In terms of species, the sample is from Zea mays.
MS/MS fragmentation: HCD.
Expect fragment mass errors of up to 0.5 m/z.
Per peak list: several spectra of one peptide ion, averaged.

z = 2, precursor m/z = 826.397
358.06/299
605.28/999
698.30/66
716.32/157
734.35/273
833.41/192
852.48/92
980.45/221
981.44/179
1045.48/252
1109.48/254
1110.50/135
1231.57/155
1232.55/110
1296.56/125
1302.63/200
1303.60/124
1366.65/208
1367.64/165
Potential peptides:
  VWAWEM[Oxidation]VEPLM[Oxidation]TK (confidence 99%)
Molecular formula: C76H114N16O21S2
Intensity explained: 62%
Stretches of unproven order: V1-W2, A3-W4, P9-K13
Annotated peaks:
358.06/299 unassigned
605.28/999 y5
698.30/66 unassigned
716.32/157 y6-H2O
734.35/273 y6
833.41/192 y7
852.48/92 unassigned
980.45/221 y8
981.44/179 unassigned
1045.48/252 unassigned
1109.48/254 y9
1110.50/135 y9 isotope
1231.57/155 unassigned
1232.55/110 unassigned
1296.56/125 unassigned
1302.63/200 unassigned
1303.60/124 unassigned
1366.65/208 y11
1367.64/165 y11 isotope